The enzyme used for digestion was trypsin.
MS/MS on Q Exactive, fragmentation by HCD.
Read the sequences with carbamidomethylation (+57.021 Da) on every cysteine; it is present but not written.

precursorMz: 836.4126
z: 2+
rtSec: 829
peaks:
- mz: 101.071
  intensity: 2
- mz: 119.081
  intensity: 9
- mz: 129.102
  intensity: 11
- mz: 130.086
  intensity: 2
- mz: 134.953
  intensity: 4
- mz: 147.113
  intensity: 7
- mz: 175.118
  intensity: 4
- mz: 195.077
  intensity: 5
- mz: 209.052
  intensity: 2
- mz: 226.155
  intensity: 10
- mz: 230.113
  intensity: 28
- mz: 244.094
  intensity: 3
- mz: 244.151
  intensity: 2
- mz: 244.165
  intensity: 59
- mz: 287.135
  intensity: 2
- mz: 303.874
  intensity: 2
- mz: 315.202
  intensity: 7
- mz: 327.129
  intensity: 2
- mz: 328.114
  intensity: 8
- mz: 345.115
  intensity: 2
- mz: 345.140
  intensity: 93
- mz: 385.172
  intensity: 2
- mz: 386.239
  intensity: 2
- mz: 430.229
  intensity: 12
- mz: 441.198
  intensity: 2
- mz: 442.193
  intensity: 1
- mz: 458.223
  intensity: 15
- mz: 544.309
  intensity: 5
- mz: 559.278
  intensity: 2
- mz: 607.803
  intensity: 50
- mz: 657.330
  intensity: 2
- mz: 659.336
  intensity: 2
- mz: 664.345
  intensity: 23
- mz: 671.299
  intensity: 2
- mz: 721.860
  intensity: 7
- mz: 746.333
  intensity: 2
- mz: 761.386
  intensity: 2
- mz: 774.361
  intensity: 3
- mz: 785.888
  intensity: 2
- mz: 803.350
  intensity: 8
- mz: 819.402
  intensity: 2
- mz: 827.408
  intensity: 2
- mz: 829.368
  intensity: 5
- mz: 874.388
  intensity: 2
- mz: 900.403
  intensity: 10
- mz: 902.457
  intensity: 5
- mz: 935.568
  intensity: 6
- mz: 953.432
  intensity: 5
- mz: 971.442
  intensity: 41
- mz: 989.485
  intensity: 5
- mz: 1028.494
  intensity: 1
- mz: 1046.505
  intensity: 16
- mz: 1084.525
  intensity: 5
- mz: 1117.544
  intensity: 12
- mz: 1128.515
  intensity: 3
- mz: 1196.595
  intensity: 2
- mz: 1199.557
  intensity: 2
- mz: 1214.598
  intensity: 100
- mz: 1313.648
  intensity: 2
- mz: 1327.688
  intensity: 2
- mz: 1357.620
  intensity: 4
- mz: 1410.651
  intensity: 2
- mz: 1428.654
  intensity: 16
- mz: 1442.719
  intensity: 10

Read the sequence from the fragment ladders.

The precursor ion at m/z 836.4126 carries charge 2+, so its neutral mass is 1670.811 Da.

y-ion ladder, read starting at the C-terminus, from H2O plus a proton (19.018):
y1 147.113: +128.095 = K
y2 244.165: +97.052 = P
y3 315.202: +71.037 = A
y4 386.239: +71.037 = A
y6 544.309: +158.070 = a gap that could be A + S, or G + T
y7 659.336: +115.027 = D
y8 774.361: +115.025 = D
y9 902.457: +128.096 = K
y10 989.485: +87.028 = S
y11 1046.505: +57.020 = G
y12 1117.544: +71.039 = A
y13 1214.598: +97.054 = P
y14 1327.688: +113.090 = L/I
y15 1442.719: +115.031 = D
The whole peptide (MH+) lies 229.10 above the last y ion, matching a gap that could be Q + T

b series from the N-terminal end, starting value H+ (1.007):
b2 230.113: +229.106 = a gap that could be Q + T
b3 345.140: +115.027 = D
b4 458.223: +113.083 = L/I
b? 1128.515: +670.292 = residues not identified by this step
b? 1357.620: +229.105 = a gap that could be Q + T
b? 1428.654: +71.034 = A
Step from the final b ion to the whole peptide (MH+ - H2O): 225.15 = a gap that could be K + P

These steps get as far as <gap 229.106>DLPAGSKDD<gap 158.070>AAPK, leaving the gaps open. L = Leu or Ile.

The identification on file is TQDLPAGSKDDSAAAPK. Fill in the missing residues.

The gap of 229.106 is TQ, calculated 229.106.
The gap of 158.070 is SA, calculated 158.069.
Whole peptide: calculated 1670.811 Da, measured 1670.811.

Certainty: 99%
Fragment assignments:
1214.60 y13
345.14 b3
244.17 y2
607.80 y13^2
230.11 b2
664.35 y14^2
1046.51 y11
1428.65 b15
458.22 b4
1117.54 y12
430.23 a4
129.10 y1-H2O
1442.72 y15
226.16 y2-H2O
328.11 b3-NH3
315.20 y3
147.11 y1
721.86 y15^2
989.49 y10
544.31 y6
902.46 y9
1357.62 b14
244.09 int QD
1128.52 b11
774.36 y8
659.34 y7
559.28 y12^2
386.24 y4
827.41 precursor-H2O^2
327.13 b3-H2O
785.89 y16^2
101.07 imm(Q)
441.20 b4-NH3
1327.69 y14
1196.60 y13-H2O
1410.65 b15-H2O
130.09 y1-NH3
1028.49 y11-H2O